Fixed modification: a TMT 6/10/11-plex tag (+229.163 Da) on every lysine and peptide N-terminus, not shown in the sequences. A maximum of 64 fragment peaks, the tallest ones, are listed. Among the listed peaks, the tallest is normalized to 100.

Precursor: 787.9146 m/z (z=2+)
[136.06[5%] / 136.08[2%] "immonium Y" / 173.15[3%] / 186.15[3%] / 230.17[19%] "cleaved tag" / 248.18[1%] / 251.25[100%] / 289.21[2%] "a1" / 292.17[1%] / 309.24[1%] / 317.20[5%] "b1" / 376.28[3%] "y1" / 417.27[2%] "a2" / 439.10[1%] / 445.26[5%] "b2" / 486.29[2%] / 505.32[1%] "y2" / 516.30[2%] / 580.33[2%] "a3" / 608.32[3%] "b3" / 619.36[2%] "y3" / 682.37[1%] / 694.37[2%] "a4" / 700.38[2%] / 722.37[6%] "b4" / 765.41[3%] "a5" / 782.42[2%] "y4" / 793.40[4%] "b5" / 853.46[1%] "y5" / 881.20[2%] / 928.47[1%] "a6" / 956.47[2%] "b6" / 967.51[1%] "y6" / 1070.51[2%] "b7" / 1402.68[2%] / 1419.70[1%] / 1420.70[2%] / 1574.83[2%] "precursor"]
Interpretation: SQYNAYNEK
Assignment confidence: 99%
Modifications: only the fixed ones
Chemical formula: C64[13C]8H109N15[15N]2O22
Intensity explained: 36%
From protein: Methylsterol monooxygenase 1 (MSMO1, Q15800)
Species: Homo sapiens
Order not shown by the fragments: none

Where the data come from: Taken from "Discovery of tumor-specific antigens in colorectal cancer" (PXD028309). Source organism: Homo sapiens. Experimental condition: material: colon tissue (tumor and matched normal adjacent tissue); clinical group: colorectal cancer patient; extract: MHC class I immunoprecipitation (W6/32); tmt channels: normal adjacent tissue (126) and tumor (127N). The protease here was trypsin. Recorded on Orbitrap Exploris 480.